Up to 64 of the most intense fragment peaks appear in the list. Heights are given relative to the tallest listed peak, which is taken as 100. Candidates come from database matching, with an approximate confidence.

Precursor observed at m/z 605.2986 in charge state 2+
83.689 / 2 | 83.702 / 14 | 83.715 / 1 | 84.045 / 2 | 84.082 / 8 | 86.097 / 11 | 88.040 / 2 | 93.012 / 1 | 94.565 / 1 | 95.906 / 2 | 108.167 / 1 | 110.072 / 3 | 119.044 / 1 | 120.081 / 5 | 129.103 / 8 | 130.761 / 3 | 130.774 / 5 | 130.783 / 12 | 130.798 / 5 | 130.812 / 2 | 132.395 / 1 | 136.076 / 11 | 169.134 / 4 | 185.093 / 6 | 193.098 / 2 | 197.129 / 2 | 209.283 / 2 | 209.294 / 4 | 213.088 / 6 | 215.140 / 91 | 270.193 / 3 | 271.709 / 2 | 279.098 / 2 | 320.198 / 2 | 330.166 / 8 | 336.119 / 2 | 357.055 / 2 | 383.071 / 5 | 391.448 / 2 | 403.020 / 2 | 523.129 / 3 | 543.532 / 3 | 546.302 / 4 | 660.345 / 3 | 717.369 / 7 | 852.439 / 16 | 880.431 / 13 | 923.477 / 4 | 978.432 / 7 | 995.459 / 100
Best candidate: RIFENGYDPV
ID confidence: confident, 99%
Not ruled out: -
Share of listed intensity explained: 73% | Backbone bonds with an ion: 6 of 9 | Protein: Neutrophil elastase (ELANE, P08246) | Residues: 103-112 | Order taken from the database: R1-I2, F3-E4, P9-V10
Identified fragments: imm(E-H2O) 84.05; imm(L/I) 86.10; imm(D) 88.04; imm(F) 120.08; imm(Y) 136.08; internal-DP-CO 185.09; y2-H2O 197.13; internal-DP 213.09; y2 215.14; b2 270.19; internal-YD 279.10; y3 330.17; internal-GYD 336.12; b4 546.30; b5 660.35; b6 717.37; a7 852.44; b7 880.43; b8-NH3 978.43; b8 995.46

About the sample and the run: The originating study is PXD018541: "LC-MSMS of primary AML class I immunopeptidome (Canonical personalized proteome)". The biological material was derived from Homo sapiens. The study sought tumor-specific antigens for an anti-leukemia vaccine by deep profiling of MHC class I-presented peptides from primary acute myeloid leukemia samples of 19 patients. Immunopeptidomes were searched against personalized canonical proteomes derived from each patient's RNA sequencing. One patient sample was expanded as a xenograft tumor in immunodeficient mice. Note that the peptides were measured with no protease digestion. Recorded on Q Exactive HF.